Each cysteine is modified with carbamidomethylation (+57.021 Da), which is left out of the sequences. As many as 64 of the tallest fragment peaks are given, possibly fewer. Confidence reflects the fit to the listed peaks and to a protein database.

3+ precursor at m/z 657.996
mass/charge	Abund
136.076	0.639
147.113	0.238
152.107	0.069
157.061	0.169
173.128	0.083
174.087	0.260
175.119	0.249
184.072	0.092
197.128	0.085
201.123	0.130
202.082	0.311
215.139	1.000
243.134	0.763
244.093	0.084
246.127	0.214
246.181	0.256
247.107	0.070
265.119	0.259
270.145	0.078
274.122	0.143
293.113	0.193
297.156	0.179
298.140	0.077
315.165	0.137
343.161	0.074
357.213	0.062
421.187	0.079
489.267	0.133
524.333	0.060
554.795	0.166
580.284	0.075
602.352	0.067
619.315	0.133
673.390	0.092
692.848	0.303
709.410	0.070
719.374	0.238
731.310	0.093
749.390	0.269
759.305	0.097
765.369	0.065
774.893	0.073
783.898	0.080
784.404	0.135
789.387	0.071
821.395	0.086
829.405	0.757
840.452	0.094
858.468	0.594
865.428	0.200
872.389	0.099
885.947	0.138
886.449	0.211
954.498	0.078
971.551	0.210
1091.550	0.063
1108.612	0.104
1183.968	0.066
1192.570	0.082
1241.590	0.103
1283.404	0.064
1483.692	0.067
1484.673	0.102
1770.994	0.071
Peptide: LEYEGGNTHIGQALNEVK (confidence 99%)
Mods: none; Explained intensity: 49%; Protein match: Collagen type VI alpha 6 chain (LOC127362986, A0A8P4G331); Observed mass: 1970.966 Da
Matched peaks:
147.11	y1
246.18	y2
489.27	y4
602.35	y5
673.39	y6
858.47	y8
971.55	y9
1108.61	y10
719.37	y14^2
783.90	y15^2
865.43	y16^2
243.13	b2
357.21	y3-18
840.45	y8-18
774.89	y15-18^2
215.14	a2
244.09	internal-NE
265.12	internal-EY-28
293.11	internal-EY
343.16	internal-NEV
136.08	Imm-Y
784.40	y15^2 13C

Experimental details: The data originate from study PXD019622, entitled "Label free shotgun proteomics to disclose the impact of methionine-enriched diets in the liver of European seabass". Sample: Dicentrarchus labrax. Sample conditions: material: liver; time: 85 days of feeding. Proteins were digested with trypsin. Instrument for these spectra: Q Exactive.